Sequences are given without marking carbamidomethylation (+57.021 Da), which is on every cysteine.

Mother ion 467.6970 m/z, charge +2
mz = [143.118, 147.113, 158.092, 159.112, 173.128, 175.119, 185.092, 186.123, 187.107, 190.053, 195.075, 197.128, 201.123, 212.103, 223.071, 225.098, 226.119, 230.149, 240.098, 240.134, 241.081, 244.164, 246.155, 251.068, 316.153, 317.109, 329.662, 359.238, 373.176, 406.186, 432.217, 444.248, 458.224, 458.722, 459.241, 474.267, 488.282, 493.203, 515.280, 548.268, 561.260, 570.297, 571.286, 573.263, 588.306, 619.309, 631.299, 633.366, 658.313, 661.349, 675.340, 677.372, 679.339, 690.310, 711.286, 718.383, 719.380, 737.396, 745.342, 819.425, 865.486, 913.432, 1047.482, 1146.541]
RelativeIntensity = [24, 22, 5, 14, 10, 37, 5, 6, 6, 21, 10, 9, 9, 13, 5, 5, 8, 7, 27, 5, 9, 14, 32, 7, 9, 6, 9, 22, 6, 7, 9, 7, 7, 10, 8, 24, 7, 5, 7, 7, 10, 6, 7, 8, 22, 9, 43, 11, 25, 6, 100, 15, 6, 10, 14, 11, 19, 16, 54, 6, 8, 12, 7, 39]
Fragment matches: 175.119 y(1)+; 246.155 y(2)+; 406.186 y(3)+; 631.299 y(5)+; 316.153 y(5)++; 745.342 y(6)+; 373.176 y(6)++; 190.053 b(1)+; 158.092 y(1)-NH3+; 240.098 b(2)-CH4SO+
Candidate: [Acetyl]-M[Oxidation]NPQCAR (confident)
Molecular formula: C35H59N13O13S2; Monoisotopic mass: 933.3797 Da; Error: -0.2 ppm; Intensity explained: 26%; Protein match: Isoform 2 of Nebulette (NEBL, O76041-2); Protein positions: 1-7; Organism: Homo sapiens

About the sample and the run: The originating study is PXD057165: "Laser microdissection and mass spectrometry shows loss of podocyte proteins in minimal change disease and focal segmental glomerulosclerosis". The sample under study is from Homo sapiens. Sample details: material: kidney glomeruli (laser-microdissected, FFPE biopsy); clinical group: membranous nephropathy. Digestion of the proteins employed trypsin. Run on Q Exactive.